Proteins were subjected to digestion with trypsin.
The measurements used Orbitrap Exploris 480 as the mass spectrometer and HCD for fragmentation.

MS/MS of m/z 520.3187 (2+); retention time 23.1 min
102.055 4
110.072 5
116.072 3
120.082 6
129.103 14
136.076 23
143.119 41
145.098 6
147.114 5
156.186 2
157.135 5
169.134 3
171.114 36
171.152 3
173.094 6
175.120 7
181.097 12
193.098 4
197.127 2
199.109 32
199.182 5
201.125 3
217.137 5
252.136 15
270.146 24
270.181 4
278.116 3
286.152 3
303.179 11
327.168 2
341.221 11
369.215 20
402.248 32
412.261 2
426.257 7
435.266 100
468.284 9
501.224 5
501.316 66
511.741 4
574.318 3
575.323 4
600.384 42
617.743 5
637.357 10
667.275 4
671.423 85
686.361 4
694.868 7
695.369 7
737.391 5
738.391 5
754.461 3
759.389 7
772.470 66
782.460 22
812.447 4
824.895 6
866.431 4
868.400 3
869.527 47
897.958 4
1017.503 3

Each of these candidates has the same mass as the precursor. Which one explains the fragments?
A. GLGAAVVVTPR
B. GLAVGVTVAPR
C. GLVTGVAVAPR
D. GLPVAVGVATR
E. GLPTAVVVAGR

GLPTAVVVAGR, option E. Matched b and y ions per candidate: 4 for A, 5 for B, 5 for C, 5 for D and 11 for E.

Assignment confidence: 99%
Matched peaks: 143.12 is a2 | 145.10 is internal-TA-CO | 171.11 is b2 | 173.09 is internal-TA | 175.12 is y1 | 181.10 is internal-PT-H2O | 199.11 is internal-PT | 252.14 is internal-PTA-H2O | 270.15 is internal-PTA | 270.18 is internal-AVV | 286.15 is y3-NH3 | 303.18 is y3 | 341.22 is a4 | 369.22 is b4 | 402.25 is y4 | 426.26 is y9-H2O++ | 435.27 is y9++ | 468.28 is internal-PTAVV | 501.32 is y5 | 600.38 is y6 | 671.42 is y7 | 754.46 is y8-H2O | 772.47 is y8 | 869.53 is y9